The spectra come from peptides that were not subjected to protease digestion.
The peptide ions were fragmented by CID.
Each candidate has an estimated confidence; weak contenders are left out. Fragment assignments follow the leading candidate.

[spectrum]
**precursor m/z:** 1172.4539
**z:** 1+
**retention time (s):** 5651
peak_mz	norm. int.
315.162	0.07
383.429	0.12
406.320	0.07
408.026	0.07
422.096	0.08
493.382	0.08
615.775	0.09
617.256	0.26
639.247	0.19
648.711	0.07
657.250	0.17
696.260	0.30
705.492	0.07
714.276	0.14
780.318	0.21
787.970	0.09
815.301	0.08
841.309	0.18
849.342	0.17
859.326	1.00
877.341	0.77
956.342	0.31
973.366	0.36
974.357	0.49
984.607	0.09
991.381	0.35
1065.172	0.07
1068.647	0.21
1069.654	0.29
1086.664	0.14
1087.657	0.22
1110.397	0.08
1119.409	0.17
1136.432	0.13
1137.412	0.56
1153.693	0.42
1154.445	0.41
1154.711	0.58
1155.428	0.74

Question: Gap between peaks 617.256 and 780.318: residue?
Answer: Subtraction gives 163.062, which matches the residue mass of tyrosine (Y) (163.063).

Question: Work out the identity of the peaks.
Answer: 859.326 b8-H2O; 877.341 b8; 1155.428 prec-NH3; 974.357 b9-NH3; 1154.445 prec-H2O; 973.366 b9-H2O; 991.381 b9; 696.260 b7-H2O; 617.256 y5; 780.318 y6; 639.247 b6-H2O; 849.342 a8; 657.250 b6; 714.276 b7

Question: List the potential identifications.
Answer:
#1 GGYDYTGYNY: 99%

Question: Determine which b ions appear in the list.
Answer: b6, b7, b8 and b9.